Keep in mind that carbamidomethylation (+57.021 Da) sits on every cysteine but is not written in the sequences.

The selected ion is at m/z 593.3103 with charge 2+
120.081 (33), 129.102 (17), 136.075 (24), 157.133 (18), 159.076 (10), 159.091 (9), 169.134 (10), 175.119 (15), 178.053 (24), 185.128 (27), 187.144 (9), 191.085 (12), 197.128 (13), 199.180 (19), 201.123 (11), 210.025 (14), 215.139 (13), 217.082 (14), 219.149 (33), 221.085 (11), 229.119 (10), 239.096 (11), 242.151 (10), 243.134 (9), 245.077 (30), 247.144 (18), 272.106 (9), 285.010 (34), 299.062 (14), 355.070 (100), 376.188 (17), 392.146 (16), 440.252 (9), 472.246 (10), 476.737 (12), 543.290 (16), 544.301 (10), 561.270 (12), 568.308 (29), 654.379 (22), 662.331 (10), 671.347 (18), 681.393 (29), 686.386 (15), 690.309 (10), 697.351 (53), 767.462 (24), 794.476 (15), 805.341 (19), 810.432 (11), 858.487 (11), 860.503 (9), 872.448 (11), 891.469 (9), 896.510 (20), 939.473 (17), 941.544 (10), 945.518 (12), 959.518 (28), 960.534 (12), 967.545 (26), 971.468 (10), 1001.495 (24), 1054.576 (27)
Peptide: DEFLIQASPR[+10.0083] (almost certain, 99%)
Monoisotopic mass: 1184.6065 Da | Share of listed intensity explained: 20% | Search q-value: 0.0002 | Taxon: Homo sapiens
Fragment assignments:
120.081 33 imm F
129.102 17 ?
136.075 24 ?
157.133 18 ?
159.076 10 ?
159.091 9 ?
169.134 10 ?
175.119 15 ?
178.053 24 ?
185.128 27 y1
187.144 9 ?
191.085 12 ?
197.128 13 ?
199.180 19 ?
201.123 11 ?
210.025 14 ?
215.139 13 ?
217.082 14 a2
219.149 33 ?
221.085 11 ?
229.119 10 ?
239.096 11 ?
242.151 10 ?
243.134 9 ?
245.077 30 b2
247.144 18 ?
272.106 9 ?
285.010 34 ?
299.062 14 ?
355.070 100 ?
376.188 17 ?
392.146 16 b3
440.252 9 y4
472.246 10 ?
476.737 12 ?
543.290 16 ?
544.301 10 ?
561.270 12 ?
568.308 29 y5
654.379 22 ?
662.331 10 ?
671.347 18 ?
681.393 29 y6
686.386 15 ?
690.309 10 ?
697.351 53 ?
767.462 24 ?
794.476 15 y7
805.341 19 ?
810.432 11 ?
858.487 11 ?
860.503 9 ?
872.448 11 ?
891.469 9 ?
896.510 20 ?
939.473 17 ?
941.544 10 y8
945.518 12 ?
959.518 28 ?
960.534 12 ?
967.545 26 ?
971.468 10 ?
1001.495 24 b9
1054.576 27 ?

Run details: Organism of origin: Homo sapiens. Sample conditions: strain: PC-3; material: cells; extract: streptavidin pull-down of APEX-biotinylated proteins; silac mix: light empty-vector APEX control and heavy APEX-G3BP1. The proteins had been digested by trypsin. Which instrument and fragmentation? Orbitrap Fusion Lumos and HCD.